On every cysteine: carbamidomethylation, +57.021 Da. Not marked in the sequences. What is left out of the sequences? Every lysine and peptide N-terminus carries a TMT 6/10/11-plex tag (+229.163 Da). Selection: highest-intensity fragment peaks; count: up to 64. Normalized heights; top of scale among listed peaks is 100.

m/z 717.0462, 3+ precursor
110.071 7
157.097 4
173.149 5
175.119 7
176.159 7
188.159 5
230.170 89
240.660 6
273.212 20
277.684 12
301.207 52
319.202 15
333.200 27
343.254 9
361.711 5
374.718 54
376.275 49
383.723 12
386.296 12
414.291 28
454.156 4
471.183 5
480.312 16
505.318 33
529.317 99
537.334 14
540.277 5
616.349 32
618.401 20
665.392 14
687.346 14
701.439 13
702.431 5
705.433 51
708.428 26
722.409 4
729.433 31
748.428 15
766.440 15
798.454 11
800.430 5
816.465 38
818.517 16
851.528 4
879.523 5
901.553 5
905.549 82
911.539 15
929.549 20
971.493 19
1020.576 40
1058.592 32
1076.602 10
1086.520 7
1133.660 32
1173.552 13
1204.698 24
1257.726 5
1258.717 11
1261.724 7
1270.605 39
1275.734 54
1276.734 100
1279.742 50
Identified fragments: y(1) 175.12 | y(4) 540.28 | y(5) 687.35 | y(6) 800.43 | y(8) 971.49 | y(9) 1086.52 | y(10) 1173.55 | y(11) 1270.61 | b(1) 343.25 | b(2) 480.31 | b(2)²⁺ 240.66 | b(3) 537.33 | b(4) 665.39 | b(4)²⁺ 333.20 | b(5) 766.44 | b(5)²⁺ 383.72 | b(6) 879.52 | b(5)-H2O 748.43 | b(5)-H2O²⁺ 374.72 | a(6) 851.53 | internal-PSDGN 471.18 | immonium H 110.07 | intact tag 230.17
Assignment: IHGQTIPSDGNIFTYTR [almost certain, 99%]
Error: +0.1 ppm
Precursor neutral mass: 2148.117 Da
Stretches of unproven order: G10-N11, T14-T16
Probably co-isolated: AIDSLSIEK (2+), giving y(1) 376.28 | b(2) 414.29 | y(2) 505.32 | b(3) 529.32 | b(4) 616.35 | y(3) 618.40 | y(4) 705.43 | b(5) 729.43 | b(6) 816.47 | y(5) 818.52 | y(6) 905.55 | b(7) 929.55 | y(7) 1020.58 | b(8) 1058.59 | y(8) 1133.66

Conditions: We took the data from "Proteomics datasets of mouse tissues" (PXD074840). Source species: Mus musculus. Experimental condition: strain: C57BL/6N; sex: male and female mixed in TMT set. Proteins were subjected to digestion with trypsin. Instrument used: Orbitrap Exploris 240. Fragmentation used: HCD.